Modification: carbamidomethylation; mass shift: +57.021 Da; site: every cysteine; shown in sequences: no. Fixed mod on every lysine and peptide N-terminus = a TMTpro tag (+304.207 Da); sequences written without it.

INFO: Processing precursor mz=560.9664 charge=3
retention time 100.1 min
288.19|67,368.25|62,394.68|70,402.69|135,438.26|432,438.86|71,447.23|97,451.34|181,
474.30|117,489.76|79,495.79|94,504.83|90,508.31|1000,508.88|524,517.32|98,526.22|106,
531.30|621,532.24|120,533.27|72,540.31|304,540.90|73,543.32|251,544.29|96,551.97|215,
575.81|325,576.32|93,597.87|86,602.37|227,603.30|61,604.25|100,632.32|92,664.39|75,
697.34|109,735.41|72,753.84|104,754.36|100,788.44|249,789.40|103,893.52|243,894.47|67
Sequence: DMIASAWAGWLR (confident, 99%)
Calculated monoisotopic mass: 1679.8778 Da; Share of listed intensity explained: 51%; Backbone bonds with an ion: 8 of 11; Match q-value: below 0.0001; Precursor neutral mass: 1679.877 Da; Order not fixed by the main ion series: D1-I3, S5-A6
Annotation: 288.19 (y2 +LR) | 474.30 (y3 +W) | 531.30 (y4 +G) | 602.37 (y5 +A) | 788.44 (y6 +W) | 394.68 (y6++) | 664.39 (b3 +DMI) | 735.41 (b4 +A) | 368.25 (b4++) | 893.52 (b6 +SA) | 447.23 (b6++) | 540.31 (b7++ +W) | 575.81 (b8++ +A) | 604.25 (b9++ +G) | 697.34 (b10++ +W) | 753.84 (b11++ +L) | 438.26 (b6-H2O++) | 532.24 (y4 isotope) | 603.30 (y5 isotope) | 789.40 (y6 isotope) | 894.47 (b6 isotope)

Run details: The biological source of the sample is Streptomyces formicae. Recorded for this sample: material: whole-cell biomass; medium: SFM agar; time: 5 days growth. The protease used was trypsin. Fragmentation by CID; spectra measured on Orbitrap Eclipse. Fragment m/z values are accurate only to about 0.5.